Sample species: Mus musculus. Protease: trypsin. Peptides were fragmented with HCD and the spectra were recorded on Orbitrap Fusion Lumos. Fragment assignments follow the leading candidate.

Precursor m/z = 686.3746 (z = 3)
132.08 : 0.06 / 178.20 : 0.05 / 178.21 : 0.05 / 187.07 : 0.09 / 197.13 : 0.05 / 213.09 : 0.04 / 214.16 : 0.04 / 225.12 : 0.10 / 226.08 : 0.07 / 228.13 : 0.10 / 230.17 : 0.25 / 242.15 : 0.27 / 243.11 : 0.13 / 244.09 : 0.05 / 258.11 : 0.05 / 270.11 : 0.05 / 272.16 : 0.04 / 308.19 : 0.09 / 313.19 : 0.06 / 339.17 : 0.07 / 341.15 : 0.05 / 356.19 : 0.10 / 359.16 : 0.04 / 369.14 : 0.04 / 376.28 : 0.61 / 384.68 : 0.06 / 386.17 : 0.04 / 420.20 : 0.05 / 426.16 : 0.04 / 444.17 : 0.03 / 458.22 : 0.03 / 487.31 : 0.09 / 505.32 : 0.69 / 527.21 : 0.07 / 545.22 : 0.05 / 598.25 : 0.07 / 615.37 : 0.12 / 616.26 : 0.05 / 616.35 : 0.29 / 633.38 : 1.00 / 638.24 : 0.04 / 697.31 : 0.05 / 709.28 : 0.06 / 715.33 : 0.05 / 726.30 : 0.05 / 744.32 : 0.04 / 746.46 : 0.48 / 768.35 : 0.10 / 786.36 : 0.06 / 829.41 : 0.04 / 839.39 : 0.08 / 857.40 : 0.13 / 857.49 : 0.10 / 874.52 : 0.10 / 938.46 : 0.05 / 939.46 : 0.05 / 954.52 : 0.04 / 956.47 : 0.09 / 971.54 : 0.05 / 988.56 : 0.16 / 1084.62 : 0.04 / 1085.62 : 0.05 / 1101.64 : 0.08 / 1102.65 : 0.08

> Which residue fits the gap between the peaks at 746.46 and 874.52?
A residue mass of 128.06, that of glutamine (Q), matches the observed gap of 128.06.

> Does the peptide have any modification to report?
Yes, the peptide bears a TMT 6/10/11-plex tag on K17.

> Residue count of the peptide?
The peptide has 17 residues.

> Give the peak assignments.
[(376.28, "y1 +K(tmt)"), (505.32, "y2 +E"), (633.38, "y3 +Q"), (746.46, "y4 +L"), (874.52, "y5 +Q"), (988.56, "y6 +N"), (1101.64, "y7 +L"), (242.15, "b2 +IQ"), (313.19, "b3 +A"), (786.36, "b8"), (857.40, "b9 +A"), (956.47, "b10 +V"), (487.31, "y2-18"), (615.37, "y3-18"), (616.35, "y3-17"), (308.19, "y3-18(2+)"), (857.49, "y5-17"), (971.54, "y6-17"), (1084.62, "y7-17"), (225.12, "b2-17"), (768.35, "b8-18"), (839.39, "b9-18"), (938.46, "b10-18"), (214.16, "a2"), (829.41, "a9"), (187.07, "internal-GE"), (226.08, "internal-GEG-18"), (228.13, "internal-LN"), (243.11, "internal-NQ"), (244.09, "internal-GEG"), (258.11, "internal-QE"), (272.16, "internal-TAV"), (356.19, "internal-LNQ"), (359.16, "internal-GETA"), (386.17, "internal-QAGE"), (230.17, "intact tag"), (939.46, "b10-18 isotope"), (1102.65, "y7 isotope")]

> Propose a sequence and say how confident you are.
IQAGEGETAVLNQLQEK(tmt)
Estimated confidence: 0.99
Runners-up: none found

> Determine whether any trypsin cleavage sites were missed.
It has none.

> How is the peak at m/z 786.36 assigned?
The m/z 786.36 peak is b8, meaning the first 8 residues (IQAGEGET), charge 1+.

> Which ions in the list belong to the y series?
y1, y2, y3, y4, y5, y6 and y7.